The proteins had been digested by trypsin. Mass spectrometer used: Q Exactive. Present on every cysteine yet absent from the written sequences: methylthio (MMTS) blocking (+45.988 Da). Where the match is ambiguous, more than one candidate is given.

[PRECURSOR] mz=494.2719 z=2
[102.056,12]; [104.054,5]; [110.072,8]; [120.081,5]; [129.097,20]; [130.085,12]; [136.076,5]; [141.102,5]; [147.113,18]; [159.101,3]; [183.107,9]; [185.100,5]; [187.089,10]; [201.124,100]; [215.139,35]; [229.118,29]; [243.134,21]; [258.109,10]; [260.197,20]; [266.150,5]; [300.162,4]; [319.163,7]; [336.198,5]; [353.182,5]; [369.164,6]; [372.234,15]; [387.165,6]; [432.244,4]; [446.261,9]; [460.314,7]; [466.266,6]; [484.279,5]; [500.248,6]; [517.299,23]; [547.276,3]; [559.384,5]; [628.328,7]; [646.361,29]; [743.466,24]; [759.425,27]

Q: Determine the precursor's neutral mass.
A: 986.529 Da, from (m/z − 1.00728) × 2.

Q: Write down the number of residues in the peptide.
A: Residues: 9.

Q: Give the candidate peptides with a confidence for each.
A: DLLEAGELK
Estimated confidence: confident, 98%
Alternatives: none close

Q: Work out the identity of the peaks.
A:
102.06	imm. E
130.09	y1-NH3
147.11	y1
201.12	a2
215.14	LE-CO internal
229.12	b2
243.13	LE internal
258.11	EAG internal
260.20	y2
446.26	y4
517.30	y5
628.33	y6-H2O
759.43	y7

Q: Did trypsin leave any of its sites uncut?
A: Missed sites: 0.